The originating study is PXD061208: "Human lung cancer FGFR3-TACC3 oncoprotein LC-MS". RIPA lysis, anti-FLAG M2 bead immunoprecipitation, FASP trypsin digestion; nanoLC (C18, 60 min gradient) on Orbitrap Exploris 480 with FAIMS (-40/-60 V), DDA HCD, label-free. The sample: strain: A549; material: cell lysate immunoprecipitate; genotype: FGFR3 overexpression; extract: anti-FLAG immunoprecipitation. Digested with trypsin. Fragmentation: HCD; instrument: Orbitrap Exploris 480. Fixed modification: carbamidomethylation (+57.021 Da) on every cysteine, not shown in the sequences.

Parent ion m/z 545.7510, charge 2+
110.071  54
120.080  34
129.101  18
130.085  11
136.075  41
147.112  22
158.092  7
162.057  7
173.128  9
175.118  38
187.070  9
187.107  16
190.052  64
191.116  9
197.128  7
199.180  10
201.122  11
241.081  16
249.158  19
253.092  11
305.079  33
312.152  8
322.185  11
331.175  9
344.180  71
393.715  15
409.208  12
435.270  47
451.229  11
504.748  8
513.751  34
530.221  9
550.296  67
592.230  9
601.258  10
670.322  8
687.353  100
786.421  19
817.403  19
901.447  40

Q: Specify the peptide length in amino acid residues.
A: Residue count: 8.

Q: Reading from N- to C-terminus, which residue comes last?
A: The residue is arginine (R).

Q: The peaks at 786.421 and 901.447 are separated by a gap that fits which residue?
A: The spacing of 115.026 matches aspartate (D), whose residue mass is 115.027.

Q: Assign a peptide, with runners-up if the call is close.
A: [Acetyl]-M[Oxidation]DVHDLFR
Chance of being right: 0.99

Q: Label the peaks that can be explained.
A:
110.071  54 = Imm-H
120.080  34 = Imm-F
129.101  18 = unassigned
130.085  11 = unassigned
136.075  41 = unassigned
147.112  22 = unassigned
158.092  7 = y1-NH3
162.057  7 = a1
173.128  9 = unassigned
175.118  38 = y1
187.070  9 = unassigned
187.107  16 = unassigned
190.052  64 = b1
191.116  9 = unassigned
197.128  7 = unassigned
199.180  10 = unassigned
201.122  11 = unassigned
241.081  16 = b2-CH4SO
249.158  19 = unassigned
253.092  11 = internal-HD
305.079  33 = b2
312.152  8 = unassigned
322.185  11 = y2
331.175  9 = unassigned
344.180  71 = y5^2+
393.715  15 = y6^2+
409.208  12 = unassigned
435.270  47 = y3
451.229  11 = y7^2+
504.748  8 = unassigned
513.751  34 = precursor-CH4SO^2+
530.221  9 = unassigned
550.296  67 = y4
592.230  9 = b5-CH4SO
601.258  10 = unassigned
670.322  8 = y5-NH3
687.353  100 = y5
786.421  19 = y6
817.403  19 = unassigned
901.447  40 = y7

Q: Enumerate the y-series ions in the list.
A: y1, y2, y3, y4, y5, y6 and y7.

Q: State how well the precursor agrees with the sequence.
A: Expected m/z 545.7529; deviation -3.6 ppm.

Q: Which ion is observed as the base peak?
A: m/z 687.353 represents y5, namely the last 5 residues (HDLFR), charge 1+.